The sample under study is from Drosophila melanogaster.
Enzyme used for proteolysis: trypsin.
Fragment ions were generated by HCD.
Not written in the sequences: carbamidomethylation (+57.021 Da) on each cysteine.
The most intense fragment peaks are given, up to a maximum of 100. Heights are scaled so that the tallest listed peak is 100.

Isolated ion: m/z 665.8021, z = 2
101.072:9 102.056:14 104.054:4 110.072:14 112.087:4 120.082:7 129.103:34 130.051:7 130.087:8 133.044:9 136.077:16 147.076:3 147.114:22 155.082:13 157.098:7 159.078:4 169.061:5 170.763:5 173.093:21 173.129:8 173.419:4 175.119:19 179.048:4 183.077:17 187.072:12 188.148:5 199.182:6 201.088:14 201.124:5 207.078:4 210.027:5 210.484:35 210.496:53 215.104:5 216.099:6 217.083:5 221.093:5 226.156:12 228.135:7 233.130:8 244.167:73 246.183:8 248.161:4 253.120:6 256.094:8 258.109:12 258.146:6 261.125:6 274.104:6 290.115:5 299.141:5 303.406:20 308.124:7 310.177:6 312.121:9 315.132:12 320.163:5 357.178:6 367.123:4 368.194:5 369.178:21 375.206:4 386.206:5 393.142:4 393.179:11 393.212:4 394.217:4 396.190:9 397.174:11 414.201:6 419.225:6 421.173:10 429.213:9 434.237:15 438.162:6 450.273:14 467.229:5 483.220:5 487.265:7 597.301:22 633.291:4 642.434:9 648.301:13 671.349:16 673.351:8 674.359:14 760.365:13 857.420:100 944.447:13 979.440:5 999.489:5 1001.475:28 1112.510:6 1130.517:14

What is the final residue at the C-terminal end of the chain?
Arginine [R].

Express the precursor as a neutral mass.
(m/z − 1.00728) × 2 = 1329.590 Da.

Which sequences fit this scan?
EAEGSPYYSTAR 99%

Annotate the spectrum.
  102.056 a1
  112.087 immonium R-NH3
  136.077 immonium Y
  173.093 a2
  175.119 y1
  183.077 b2-H2O
  201.088 b2
  256.094 internal-EGS-H2O
  258.109 internal-AEG
  274.104 internal-EGS
  312.121 b3-H2O
  429.213 y7++
  434.237 y4
  597.301 y5
  760.365 y6
  857.420 y7
  944.447 y8
  1001.475 y9
  1112.510 y10-H2O
  1130.517 y10

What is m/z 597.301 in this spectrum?
m/z 597.301 is identified as y5, representing the last 5 residues (YSTAR), charge 1+.

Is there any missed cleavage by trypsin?
None.

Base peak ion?
m/z 857.420 = y7; the last 7 residues (PYYSTAR), charge 1+.

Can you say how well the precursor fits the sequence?
theoretical_mz=665.7991; error=+4.5 ppm.